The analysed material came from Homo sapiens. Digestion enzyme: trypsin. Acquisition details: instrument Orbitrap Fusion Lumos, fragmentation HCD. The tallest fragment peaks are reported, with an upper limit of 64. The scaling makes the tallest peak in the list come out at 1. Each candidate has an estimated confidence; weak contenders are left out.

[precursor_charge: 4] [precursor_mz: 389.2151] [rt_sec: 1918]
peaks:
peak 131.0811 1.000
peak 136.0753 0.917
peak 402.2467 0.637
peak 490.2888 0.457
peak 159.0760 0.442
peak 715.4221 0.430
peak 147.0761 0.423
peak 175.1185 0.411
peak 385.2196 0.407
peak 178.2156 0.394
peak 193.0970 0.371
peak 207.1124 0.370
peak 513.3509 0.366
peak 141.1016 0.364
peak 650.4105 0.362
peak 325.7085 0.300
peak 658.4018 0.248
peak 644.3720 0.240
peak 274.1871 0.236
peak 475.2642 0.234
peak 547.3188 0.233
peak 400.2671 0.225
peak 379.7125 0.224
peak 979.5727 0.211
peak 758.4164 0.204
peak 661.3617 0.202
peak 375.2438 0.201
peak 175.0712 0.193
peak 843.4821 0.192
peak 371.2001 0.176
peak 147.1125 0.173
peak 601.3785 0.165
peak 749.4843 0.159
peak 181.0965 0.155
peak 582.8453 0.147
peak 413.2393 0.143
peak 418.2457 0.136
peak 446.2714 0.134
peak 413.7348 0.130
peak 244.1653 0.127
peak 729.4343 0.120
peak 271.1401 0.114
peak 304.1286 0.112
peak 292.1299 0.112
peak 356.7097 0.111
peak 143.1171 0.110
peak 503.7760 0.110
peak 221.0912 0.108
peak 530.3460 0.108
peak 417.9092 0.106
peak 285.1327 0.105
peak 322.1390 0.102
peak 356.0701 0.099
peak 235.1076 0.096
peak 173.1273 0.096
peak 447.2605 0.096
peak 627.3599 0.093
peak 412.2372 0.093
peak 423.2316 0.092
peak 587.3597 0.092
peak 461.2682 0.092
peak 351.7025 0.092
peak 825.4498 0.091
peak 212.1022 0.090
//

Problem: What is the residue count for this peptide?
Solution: The peptide has 13 residues.

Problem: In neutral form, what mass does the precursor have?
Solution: Mass (neutral) 1552.831 Da, computed as (m/z − 1.00728) × 4.

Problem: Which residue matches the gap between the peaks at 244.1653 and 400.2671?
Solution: Gap: 156.1018 | Match: arginine (R) | Residue mass: 156.1011

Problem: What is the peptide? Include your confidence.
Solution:
1) SASSK[GG]TEVHIRPK (0.99)

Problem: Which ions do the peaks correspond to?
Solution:
- 131.0811: a2
- 147.1125: y1
- 159.0760: b2
- 244.1653: y2
- 325.7085: y5^2+
- 375.2438: y6^2+
- 400.2671: y3
- 490.2888: y8^2+
- 513.3509: y4
- 650.4105: y5
- 749.4843: y6
- 979.5727: y8

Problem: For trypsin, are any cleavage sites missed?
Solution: None present.

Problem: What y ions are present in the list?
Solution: y1, y2, y3, y4, y5, y6 and y8.

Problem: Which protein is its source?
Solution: Cytosol aminopeptidase (LAP3, P28838), residues 225 to 237.